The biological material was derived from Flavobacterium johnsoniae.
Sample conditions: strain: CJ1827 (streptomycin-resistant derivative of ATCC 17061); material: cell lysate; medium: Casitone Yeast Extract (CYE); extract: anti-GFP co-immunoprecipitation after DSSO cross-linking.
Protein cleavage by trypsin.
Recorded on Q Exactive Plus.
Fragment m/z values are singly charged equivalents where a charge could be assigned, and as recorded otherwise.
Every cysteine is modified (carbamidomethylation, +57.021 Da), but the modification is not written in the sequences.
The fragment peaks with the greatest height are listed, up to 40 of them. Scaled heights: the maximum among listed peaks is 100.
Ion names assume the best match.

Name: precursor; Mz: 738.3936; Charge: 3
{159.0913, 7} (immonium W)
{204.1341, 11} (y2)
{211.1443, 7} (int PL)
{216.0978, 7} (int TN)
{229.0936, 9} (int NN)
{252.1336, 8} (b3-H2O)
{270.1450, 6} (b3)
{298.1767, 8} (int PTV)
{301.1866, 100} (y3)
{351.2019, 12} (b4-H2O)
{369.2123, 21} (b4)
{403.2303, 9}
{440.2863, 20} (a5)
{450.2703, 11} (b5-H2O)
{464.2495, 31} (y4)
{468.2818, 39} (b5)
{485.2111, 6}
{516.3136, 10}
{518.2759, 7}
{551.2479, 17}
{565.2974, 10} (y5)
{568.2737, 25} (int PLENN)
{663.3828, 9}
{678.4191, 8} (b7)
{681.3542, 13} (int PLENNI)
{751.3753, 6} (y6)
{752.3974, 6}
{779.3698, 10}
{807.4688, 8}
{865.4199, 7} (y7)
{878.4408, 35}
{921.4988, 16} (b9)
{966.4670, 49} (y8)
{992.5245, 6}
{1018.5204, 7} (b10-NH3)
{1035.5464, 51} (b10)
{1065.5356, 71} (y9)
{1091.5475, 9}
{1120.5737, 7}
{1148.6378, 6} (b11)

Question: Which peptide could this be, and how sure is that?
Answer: APTVVPLENNIVTNWTYPGK
How sure: near certain, 98%

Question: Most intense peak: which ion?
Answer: m/z 301.1866 represents y3, namely the last 3 residues (PGK), charge 1+.

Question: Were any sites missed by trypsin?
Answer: No missed cleavages.

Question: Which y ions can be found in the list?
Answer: y2, y3, y4, y5, y6, y7, y8 and y9.